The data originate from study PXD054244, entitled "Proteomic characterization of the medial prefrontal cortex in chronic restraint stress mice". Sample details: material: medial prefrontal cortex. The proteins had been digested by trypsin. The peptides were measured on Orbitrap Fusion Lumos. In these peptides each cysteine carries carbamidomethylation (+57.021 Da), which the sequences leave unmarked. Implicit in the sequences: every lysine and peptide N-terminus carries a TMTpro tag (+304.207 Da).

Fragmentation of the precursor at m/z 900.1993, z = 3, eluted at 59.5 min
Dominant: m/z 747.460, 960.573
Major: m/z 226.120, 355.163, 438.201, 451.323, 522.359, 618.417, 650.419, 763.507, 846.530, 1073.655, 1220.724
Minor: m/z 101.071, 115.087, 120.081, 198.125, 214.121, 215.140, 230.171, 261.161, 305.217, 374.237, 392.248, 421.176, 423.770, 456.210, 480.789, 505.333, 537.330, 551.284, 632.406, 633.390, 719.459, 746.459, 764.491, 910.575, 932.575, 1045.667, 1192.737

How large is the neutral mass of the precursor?
Multiplying (m/z − 1.00728) by 3 gives a neutral mass of 2697.576 Da.

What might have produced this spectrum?
SLLEVNLFPQETLFLQAK
Posterior probability: 0.99

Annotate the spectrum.
mz,ion
747.460,b4
960.573,b6
522.359,y2
1073.655,b7
226.120,int PQ
451.323,y1
846.530,b5
650.419,y3
618.417,b3
1220.724,b8
355.163,int PQE
763.507,y4
910.575,y5
120.081,imm(F)
505.333,b2
633.390,y3-17
456.210,int PQET
214.121,int VN
1192.737,a8
198.125,int PQ-28
305.217,intact tag
392.248,b1
1045.667,a7
932.575,a6
101.071,imm(Q)
261.161,int LF
632.406,y3-18
215.140,int TL

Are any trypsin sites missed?
No missed sites.

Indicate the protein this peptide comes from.
FAS-associated factor 1 (Faf1, P54731), residues 631 to 648.